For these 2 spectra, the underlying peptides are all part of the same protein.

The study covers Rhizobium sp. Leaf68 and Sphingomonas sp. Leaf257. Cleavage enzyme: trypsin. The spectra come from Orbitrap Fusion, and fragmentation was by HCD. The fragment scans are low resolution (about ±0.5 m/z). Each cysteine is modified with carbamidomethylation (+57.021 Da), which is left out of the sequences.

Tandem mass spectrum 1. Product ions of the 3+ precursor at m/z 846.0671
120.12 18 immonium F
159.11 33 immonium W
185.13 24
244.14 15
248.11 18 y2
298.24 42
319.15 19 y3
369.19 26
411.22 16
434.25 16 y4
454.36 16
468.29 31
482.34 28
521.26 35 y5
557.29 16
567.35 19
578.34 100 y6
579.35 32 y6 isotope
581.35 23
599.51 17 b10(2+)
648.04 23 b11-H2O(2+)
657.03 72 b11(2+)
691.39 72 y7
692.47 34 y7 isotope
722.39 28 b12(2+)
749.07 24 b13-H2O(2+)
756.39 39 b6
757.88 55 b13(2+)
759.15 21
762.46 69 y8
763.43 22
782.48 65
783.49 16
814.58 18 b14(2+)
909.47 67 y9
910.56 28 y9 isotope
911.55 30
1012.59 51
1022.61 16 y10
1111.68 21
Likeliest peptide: NIEHFDPTGWDMALFAIGSDATK
Reliability: 0.99
Other contenders: none found

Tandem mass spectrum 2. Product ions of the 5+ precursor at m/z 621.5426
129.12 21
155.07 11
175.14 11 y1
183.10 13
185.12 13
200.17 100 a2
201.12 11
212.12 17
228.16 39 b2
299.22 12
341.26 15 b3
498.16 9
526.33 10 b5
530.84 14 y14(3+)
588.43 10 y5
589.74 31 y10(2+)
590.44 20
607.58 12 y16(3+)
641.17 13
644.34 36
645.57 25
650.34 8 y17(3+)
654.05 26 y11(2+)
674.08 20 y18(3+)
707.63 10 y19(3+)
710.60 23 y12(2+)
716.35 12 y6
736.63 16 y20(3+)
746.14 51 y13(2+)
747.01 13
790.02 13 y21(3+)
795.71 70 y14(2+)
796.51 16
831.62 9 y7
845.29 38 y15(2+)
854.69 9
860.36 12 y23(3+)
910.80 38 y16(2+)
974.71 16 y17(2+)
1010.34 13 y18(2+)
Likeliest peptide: NIIANPNCSTAQMVVALKPLHDKATIKR
Reliability: 0.99
Other contenders: none found

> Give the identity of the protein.
Aspartate-semialdehyde dehydrogenase (asd, A0A7Y7QS36, Sphingomonas sanguinis).

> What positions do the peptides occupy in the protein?
NIEHFDPTGWDMALFAIGSDATK (58-80), NIIANPNCSTAQMVVALKPLHDKATIKR (125-152).

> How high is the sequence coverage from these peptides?
51 of 342 residues (15%).